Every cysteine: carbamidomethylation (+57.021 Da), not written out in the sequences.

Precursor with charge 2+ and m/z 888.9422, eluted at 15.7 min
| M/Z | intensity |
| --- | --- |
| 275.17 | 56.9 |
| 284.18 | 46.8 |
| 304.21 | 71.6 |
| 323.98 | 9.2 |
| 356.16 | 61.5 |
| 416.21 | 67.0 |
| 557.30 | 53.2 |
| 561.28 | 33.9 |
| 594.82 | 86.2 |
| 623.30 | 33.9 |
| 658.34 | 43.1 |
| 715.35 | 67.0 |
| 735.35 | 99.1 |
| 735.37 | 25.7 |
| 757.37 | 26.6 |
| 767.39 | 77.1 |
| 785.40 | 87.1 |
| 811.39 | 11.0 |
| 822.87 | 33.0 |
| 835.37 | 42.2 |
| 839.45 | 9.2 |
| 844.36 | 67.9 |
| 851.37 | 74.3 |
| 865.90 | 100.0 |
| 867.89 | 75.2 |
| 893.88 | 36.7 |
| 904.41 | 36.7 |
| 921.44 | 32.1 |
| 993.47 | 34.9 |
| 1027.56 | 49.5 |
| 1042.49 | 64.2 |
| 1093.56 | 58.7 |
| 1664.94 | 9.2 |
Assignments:
y6 735.37
y8 +EG 921.44
b8 785.40
b11 +AEG 1042.49
y8-NH3 904.41
y10-CH4SO 1027.56
y12-H2O++ 658.34
b8-H2O 767.39
Candidate: TGADVELVAEGIGM[+15.9949]DKR
Probability correct: 60%
Also possible: none found

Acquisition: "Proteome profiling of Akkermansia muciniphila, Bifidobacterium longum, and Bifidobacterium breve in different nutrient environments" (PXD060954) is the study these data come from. The material is from Akkermansia muciniphila ATCC BAA-835. Experimental condition: strain: ATCC BAA-835; treatment: monoculture; medium: BHI base medium; material: cell pellet; time: 24 h. Protease used: trypsin. Data acquired on timsTOF Pro.